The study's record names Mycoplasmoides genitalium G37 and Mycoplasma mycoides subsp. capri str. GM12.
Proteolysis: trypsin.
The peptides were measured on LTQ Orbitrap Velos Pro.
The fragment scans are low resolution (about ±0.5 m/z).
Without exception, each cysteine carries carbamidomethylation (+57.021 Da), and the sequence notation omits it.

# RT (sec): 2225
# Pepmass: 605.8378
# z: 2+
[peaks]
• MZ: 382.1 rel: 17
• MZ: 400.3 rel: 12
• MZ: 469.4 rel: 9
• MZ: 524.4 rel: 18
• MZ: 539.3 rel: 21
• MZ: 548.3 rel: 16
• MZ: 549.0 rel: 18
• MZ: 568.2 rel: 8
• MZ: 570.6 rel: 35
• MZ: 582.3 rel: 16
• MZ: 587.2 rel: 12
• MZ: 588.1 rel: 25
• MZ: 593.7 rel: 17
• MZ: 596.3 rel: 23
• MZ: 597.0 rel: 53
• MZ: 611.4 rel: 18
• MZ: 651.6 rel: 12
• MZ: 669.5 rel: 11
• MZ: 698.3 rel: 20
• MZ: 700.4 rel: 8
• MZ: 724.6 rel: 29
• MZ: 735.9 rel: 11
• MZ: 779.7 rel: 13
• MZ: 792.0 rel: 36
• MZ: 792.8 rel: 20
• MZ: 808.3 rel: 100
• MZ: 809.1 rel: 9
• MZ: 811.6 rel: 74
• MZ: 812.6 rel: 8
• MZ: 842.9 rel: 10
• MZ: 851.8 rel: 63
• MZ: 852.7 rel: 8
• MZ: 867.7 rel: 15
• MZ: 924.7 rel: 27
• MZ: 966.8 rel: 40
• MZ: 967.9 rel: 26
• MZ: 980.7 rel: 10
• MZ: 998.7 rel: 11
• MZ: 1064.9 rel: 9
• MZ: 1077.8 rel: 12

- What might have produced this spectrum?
  GGATLSISYLTK
Confidence in the match: 99%

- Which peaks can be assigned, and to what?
  524.4: y4; 611.4: y5; 724.6: y6; 811.6: y7; 924.7: y8; 549.0: y10++; 400.3: b5; 469.4: b6-H2O; 669.5: b8-H2O; 597.0: precursor-H2O++; 812.6: y7 13C

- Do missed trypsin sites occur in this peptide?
  There are none.

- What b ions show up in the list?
  b5.